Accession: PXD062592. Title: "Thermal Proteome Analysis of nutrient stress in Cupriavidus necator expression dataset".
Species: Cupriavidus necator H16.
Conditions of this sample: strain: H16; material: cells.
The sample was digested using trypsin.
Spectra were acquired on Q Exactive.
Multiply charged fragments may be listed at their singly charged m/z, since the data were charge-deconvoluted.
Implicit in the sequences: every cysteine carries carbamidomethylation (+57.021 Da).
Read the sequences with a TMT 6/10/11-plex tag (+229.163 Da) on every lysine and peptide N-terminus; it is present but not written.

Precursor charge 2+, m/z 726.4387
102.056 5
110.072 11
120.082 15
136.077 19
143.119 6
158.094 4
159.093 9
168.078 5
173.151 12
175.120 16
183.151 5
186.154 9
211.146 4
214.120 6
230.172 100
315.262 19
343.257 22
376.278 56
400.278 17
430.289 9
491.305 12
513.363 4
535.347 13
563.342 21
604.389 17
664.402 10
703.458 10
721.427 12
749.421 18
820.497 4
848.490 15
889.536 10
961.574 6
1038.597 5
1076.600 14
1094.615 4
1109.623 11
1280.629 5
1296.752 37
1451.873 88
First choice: LGYWVIDK, probability 0.99
Mods: only the fixed ones
Chemical formula: C65[13C]8H112N12[15N]2O16
Mass error: +2.7 ppm
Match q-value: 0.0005
Measured neutral mass: 1450.863 Da
Order not shown by the fragments: none
Marked peaks: 136.077 -> Imm-Y | 159.093 -> Imm-W | 230.172 -> intact tag | 315.262 -> a1 | 343.257 -> b1 | 376.278 -> y1 | 400.278 -> b2 | 491.305 -> y2 | 535.347 -> a3 | 563.342 -> b3 | 604.389 -> y3 | 703.458 -> y4 | 721.427 -> a4 | 749.421 -> b4 | 820.497 -> a5 | 848.490 -> b5 | 889.536 -> y5 | 961.574 -> b6 | 1076.600 -> b7 | 1109.623 -> y7 | 1451.873 -> parent